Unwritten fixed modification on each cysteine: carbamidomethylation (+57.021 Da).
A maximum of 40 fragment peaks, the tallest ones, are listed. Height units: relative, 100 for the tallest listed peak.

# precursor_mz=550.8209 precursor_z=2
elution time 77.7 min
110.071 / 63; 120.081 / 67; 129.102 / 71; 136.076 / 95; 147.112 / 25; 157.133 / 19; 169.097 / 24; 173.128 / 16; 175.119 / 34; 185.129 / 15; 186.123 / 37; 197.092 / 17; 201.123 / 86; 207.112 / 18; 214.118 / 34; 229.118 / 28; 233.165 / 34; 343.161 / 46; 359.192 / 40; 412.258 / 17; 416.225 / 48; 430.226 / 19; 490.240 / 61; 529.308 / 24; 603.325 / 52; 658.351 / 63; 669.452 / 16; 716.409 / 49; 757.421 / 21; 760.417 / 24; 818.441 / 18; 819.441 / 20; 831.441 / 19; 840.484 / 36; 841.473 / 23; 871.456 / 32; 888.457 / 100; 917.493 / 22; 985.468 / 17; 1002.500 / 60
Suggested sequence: IFTEVVPAPK
Chance of being right: 90%
Close rivals: none found
Modifications: none
Elemental formula: C53H85N11O14
Theoretical neutral mass: 1099.6277 Da
Precursor mass error: -0.5 ppm
Cleavages seen: 3 of 9
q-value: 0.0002
Measured neutral mass: 1099.627 Da
Stretches of unproven order: I1-F2, T3-V6, P7-P9
Ion assignments: y1-H2O = 129.102, immonium F = 120.081, y8 = 840.484, a2 = 233.165, y1 = 147.112, y4 = 412.258
Probably mixed in: VNGDLIWER/2 at m/z 551.29, with y1 = 175.119, b2 = 214.118, y3 = 490.240, y4 = 603.325, y5 = 716.409, y6 = 831.441, y7 = 888.457, y8 = 1002.500

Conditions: The peptides result from digestion with trypsin. The instrument in this experiment was Orbitrap Exploris 480; ions were fragmented by HCD.